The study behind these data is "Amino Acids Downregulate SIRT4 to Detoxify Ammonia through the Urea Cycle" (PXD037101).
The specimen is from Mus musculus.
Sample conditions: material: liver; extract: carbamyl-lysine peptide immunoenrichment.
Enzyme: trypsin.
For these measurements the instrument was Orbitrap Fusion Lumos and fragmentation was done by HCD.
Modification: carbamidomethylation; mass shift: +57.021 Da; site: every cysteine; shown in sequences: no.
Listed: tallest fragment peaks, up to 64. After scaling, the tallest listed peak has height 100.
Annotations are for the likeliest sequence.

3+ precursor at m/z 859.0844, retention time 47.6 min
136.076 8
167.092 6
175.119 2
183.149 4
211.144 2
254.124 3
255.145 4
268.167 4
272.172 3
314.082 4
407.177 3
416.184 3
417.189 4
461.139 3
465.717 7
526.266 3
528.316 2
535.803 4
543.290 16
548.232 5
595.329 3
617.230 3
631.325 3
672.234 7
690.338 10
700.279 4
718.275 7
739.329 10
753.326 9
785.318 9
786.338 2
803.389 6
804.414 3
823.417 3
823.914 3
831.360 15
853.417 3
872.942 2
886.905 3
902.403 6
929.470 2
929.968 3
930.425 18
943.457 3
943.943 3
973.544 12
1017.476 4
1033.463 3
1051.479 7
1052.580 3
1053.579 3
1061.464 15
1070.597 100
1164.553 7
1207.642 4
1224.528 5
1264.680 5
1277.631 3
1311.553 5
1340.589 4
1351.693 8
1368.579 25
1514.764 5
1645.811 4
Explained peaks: 136.076 [imm(Y)], 175.119 [y(1)], 183.149 [internal-PL-CO], 211.144 [internal-PL], 255.145 [y(2)-NH3], 268.167 [internal-PLG], 272.172 [y(2)], 526.266 [y(5)-NH3], 528.316 [internal-PLGLF], 535.803 [y(10)^2+], 543.290 [y(5)], 595.329 [y(11)-H2O^2+], 617.230 [b(5)], 718.275 [b(6)], 753.326 [b(13)^2+], 823.417 [y(15)^2+], 823.914 [y(15)^2+ 13C], 831.360 [b(7)], 853.417 [precursor-NH3^3+], 872.942 [y(16)^2+], 886.905 [b(16)^2+], 929.470 [y(17)^2+], 929.968 [y(17)^2+ 13C], 930.425 [b(8)], 943.457 [b(17)^2+], 973.544 [y(9)], 1033.463 [a(9)], 1052.580 [y(10)-H2O], 1053.579 [y(10)-NH3], 1061.464 [b(9)], 1070.597 [y(10)], 1164.553 [y(21)-NH3^2+], 1207.642 [y(11)], 1224.528 [b(10)], 1264.680 [y(12)], 1311.553 [b(11)], 1340.589 [a(12)], 1351.693 [y(13)], 1368.579 [b(12)], 1514.764 [y(14)], 1645.811 [y(15)]
Plausible peptides: {"M(ox)T(-h2o)EEQTLVMYSGHPLGLFPSSPR": "very low", "M(ox)TE(-h2o)EQTLVMYSGHPLGLFPSSPR": "very low", "M(ox)TEE(-h2o)QTLVMYSGHPLGLFPSSPR": "very low", "M(ox)TEEQT(-h2o)LVMYSGHPLGLFPSSPR": "very low"}
The doubt is over which residue is modified.
Precursor neutral mass: 2574.231 Da